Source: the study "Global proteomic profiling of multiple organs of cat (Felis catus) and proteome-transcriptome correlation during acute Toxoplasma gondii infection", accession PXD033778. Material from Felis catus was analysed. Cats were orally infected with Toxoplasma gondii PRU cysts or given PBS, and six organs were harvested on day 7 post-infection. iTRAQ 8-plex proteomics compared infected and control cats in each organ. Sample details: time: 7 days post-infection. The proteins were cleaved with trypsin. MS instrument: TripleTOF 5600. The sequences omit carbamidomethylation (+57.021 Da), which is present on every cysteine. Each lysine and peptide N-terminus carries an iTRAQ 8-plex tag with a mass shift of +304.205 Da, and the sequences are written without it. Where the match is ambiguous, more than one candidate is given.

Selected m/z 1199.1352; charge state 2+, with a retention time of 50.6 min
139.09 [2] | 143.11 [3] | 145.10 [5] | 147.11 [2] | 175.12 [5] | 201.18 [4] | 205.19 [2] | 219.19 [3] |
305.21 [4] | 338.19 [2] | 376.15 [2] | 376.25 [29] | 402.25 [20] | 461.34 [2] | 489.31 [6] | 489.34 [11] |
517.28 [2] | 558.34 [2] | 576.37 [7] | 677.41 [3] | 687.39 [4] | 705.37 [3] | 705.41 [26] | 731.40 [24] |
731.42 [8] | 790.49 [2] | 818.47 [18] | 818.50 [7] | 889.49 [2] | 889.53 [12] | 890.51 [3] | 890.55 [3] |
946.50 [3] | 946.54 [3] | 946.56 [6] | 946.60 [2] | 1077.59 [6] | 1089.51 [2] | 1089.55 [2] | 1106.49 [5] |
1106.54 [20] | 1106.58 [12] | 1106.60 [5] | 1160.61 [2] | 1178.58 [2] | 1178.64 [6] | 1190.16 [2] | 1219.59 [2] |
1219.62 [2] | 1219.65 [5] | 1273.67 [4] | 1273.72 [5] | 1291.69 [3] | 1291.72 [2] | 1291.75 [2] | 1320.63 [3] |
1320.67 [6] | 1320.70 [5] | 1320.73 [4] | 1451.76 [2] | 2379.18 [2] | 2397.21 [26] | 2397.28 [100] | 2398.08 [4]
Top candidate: ALSEIAGMTLPYDTLDQVR
Reliability: confident, 99%
PTMs: only the fixed ones | Monoisotopic mass: 2396.2564 Da | Precursor error: -0.2 ppm | Source protein: NADH-ubiquinone oxidoreductase 75 kDa subunit, mitochondrial (NDUFS1, A0ABI7ZB33) | Location: 589-607 | Protein's organism: Felis catus | Observed mass: 2396.256 Da | Stretches of unproven order: P11-D13, T14-L15, Q17-V18
Annotated peaks: y1 at 175.12 | y3 at 402.25 | y4 at 517.28 | y6 at 731.40 | y9 at 1106.54 | y10 at 1219.62 | y11 at 1320.67 | b1 at 376.25 | b2 at 489.34 | b3 at 576.37 | b4 at 705.41 | b5 at 818.50 | b6 at 889.53 | b7 at 946.56 | b8 at 1077.59 | b9 at 1178.64 | b10 at 1291.72 | y9-NH3 at 1089.51 | b3-H2O at 558.34 | b4-H2O at 687.39 | b9-H2O at 1160.61 | b10-H2O at 1273.72 | a2 at 461.34 | a4 at 677.41 | a5 at 790.49 | PYD internal at 376.15 | cleaved tag at 305.21